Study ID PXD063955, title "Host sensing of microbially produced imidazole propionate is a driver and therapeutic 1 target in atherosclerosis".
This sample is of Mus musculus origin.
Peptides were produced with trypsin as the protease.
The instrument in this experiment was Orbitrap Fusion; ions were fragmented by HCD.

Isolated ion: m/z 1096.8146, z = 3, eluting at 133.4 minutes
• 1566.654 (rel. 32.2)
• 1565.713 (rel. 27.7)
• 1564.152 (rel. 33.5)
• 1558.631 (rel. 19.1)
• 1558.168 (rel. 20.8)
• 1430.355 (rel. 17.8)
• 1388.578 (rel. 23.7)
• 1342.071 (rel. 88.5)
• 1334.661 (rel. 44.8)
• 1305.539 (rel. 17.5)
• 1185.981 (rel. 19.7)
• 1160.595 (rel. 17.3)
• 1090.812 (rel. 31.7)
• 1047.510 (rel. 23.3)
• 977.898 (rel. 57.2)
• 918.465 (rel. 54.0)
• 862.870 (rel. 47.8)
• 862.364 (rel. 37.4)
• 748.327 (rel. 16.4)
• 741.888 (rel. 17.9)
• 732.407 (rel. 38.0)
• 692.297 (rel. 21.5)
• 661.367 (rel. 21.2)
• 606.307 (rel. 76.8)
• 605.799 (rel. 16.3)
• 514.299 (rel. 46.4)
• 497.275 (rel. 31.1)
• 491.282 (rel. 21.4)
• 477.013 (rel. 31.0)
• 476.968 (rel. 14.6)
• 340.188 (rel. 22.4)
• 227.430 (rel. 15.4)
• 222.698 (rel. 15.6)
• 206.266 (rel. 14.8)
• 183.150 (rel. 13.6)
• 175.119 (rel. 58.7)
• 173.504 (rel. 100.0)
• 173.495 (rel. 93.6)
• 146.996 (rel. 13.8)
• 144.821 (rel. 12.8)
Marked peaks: {"y1 +R": 175.119, "y4 +PLE": 514.299, "y5 +F": 661.367, "y6 +A": 732.407, "y8 +GE": 918.465, "y9 +E": 1047.510, "y10 +L": 1160.595, "y12 +SS": 1334.661, "y23^2": 1342.071, "b2 +[TMTpro]-AD": 491.282, "b3 +D": 606.307, "b18^2": 1185.981, "y4-17": 497.275, "b21-18^2": 1305.539, "prec-18^3": 1090.812, "PLE internal": 340.188}
Assignment: [TMTpro]-ADDSREEEEEN[Deamidated]DDDSSLEGEAFPLER
Match confidence: very low, 30%
Close rivals: [TMTpro]-ADDSREEEEENDDDSSLEGEAFPLER with an M+1 precursor (very low, 5%)
Observed mass: 3287.422 Da